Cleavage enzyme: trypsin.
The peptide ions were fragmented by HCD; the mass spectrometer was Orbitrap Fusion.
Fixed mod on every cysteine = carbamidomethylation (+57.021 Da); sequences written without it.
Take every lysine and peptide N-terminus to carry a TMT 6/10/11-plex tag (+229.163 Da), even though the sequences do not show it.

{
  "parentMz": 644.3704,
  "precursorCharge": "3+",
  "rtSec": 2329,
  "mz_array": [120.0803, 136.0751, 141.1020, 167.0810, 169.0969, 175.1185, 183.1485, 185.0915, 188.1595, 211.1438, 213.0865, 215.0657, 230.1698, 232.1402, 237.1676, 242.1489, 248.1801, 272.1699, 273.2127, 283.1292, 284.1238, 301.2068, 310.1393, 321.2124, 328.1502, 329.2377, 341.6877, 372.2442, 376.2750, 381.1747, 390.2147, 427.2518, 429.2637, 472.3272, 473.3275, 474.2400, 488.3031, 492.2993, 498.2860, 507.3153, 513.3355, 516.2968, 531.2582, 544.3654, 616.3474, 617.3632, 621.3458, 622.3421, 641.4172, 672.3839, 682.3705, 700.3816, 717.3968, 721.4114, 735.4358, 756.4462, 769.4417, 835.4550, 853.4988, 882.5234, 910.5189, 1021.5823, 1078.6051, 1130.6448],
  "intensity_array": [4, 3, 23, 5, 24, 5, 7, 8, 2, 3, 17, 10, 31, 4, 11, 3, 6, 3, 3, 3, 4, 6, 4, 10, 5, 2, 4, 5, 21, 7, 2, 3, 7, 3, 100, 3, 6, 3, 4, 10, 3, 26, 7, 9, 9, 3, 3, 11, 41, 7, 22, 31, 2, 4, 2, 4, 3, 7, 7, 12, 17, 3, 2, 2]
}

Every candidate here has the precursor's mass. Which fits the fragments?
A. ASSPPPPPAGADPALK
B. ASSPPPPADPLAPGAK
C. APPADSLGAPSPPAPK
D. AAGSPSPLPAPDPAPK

Answer: D (AAGSPSPLPAPDPAPK). Matched b and y ion counts: 2 for A, 2 for B, 7 for C and 17 for D.

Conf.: secure
Assigned peaks:
- 141.1020: internal-PA-CO
- 167.0810: internal-SP-H2O
- 169.0969: internal-PA
- 183.1485: internal-PL-CO
- 185.0915: internal-SP
- 211.1438: internal-PL
- 213.0865: internal-PD
- 230.1698: intact tag
- 237.1676: y2++
- 273.2127: a1
- 284.1238: internal-APD
- 301.2068: b1
- 310.1393: internal-PDP
- 321.2124: y4++
- 372.2442: b2
- 376.2750: y1
- 381.1747: internal-PAPD
- 427.2518: y6++
- 429.2637: b3
- 473.3275: y2
- 488.3031: a4
- 498.2860: b4-H2O
- 516.2968: b4
- 544.3654: y3
- 641.4172: y4
- 672.3839: a6
- 682.3705: b6-H2O
- 700.3816: b6
- 756.4462: y5
- 853.4988: y6
- 882.5234: a8
- 910.5189: b8
- 1021.5823: y8
- 1078.6051: b10